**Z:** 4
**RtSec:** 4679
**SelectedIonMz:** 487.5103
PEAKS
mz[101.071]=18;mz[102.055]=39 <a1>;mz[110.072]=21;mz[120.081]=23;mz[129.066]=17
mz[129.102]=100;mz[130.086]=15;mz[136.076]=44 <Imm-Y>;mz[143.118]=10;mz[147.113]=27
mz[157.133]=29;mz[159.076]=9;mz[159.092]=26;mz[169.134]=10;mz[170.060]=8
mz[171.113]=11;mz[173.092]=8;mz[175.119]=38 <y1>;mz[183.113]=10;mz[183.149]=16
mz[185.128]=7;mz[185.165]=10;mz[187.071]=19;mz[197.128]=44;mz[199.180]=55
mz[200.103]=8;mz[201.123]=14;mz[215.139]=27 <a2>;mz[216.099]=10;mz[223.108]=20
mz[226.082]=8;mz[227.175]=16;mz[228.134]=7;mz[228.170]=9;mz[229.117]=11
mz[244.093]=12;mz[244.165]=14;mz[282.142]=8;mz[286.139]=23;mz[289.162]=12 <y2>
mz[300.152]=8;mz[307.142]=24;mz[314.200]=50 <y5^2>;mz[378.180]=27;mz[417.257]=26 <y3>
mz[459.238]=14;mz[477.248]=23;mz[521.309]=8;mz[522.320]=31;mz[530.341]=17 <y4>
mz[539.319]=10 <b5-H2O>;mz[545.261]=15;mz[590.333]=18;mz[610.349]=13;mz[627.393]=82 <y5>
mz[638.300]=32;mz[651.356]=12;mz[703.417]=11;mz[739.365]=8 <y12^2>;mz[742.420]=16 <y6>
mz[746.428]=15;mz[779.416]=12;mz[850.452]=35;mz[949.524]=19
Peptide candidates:
1) EIVKSYENELDPLKNR - 90%
Calculated mass: 1946.0109 Da
Share of listed intensity explained: 28%
Bonds covered: 7 of 15
Order not shown by the fragments: E1-K4, S5-L10

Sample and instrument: Sampled organism(s): Homo sapiens. Sample details: material: peripheral blood mononuclear cells; treatment: inflammatory stimulation plus dexamethasone; extract: nuclear proteins; method: Q Exactive LC-MS/MS. Protease: trypsin. The fragments were produced by HCD.